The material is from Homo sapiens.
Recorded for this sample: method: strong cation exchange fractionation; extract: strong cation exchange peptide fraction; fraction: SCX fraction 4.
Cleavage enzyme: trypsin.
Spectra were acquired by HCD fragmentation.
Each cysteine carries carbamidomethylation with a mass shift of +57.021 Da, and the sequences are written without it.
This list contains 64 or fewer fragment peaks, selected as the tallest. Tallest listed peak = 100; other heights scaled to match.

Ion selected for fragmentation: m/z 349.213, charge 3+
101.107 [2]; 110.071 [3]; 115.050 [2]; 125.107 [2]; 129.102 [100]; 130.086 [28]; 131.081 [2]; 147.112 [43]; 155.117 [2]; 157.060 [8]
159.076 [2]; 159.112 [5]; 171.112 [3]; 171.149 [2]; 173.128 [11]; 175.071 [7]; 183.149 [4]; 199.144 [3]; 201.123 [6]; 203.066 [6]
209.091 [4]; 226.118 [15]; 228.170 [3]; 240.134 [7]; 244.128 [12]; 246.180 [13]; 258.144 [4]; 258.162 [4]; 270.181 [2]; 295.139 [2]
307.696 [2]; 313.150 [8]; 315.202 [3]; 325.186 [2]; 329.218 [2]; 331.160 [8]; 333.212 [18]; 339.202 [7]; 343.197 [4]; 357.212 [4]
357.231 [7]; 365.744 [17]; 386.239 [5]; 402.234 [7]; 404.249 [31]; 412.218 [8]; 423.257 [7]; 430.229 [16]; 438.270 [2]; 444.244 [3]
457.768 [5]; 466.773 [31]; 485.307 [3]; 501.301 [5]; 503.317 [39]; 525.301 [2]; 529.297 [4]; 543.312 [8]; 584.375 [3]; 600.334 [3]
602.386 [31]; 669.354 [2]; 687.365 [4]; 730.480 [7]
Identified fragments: 129.102 [y1-H2O+], 147.112 [y1+], 503.317 [y5+], 466.773 [y9++], 602.386 [y6+], 404.249 [y4+], 130.086 [y1-NH3+], 333.212 [y3+], 365.744 [y7++], 430.229 [int. SDKV], 246.180 [y2+], 244.128 [int. DK], 173.128 [a2+], 313.150 [int. SDK-H2O], 331.160 [int. SDK], 543.312 [b5+], 730.480 [y7+], 240.134 [int. VAS-H2O], 357.231 [y7-NH3++], 175.071 [int. SD-CO], 423.257 [y8++], 203.066 [int. SD], 201.123 [b2+], 386.239 [y4-H2O+], 457.768 [y9-H2O++], 258.144 [int. VAS], 357.212 [b7++], 343.197 [int. DKV], 444.244 [b4+], 485.307 [y5-H2O+], 171.112 [int. VA], 315.202 [y3-H2O+], 228.170 [y2-H2O+], 199.144 [int. VV], 584.375 [y6-H2O+], 525.301 [b5-H2O+], 171.149 [int. VV-CO], 131.081 [int. AS-CO], 270.181 [int. VVA], 101.107 [imm. K], 159.076 [int. AS]
Interpretation: LSDKVVASVK (0.99)
Mods: none
Chemical formula: C46H84N12O15
Intensity explained: 84%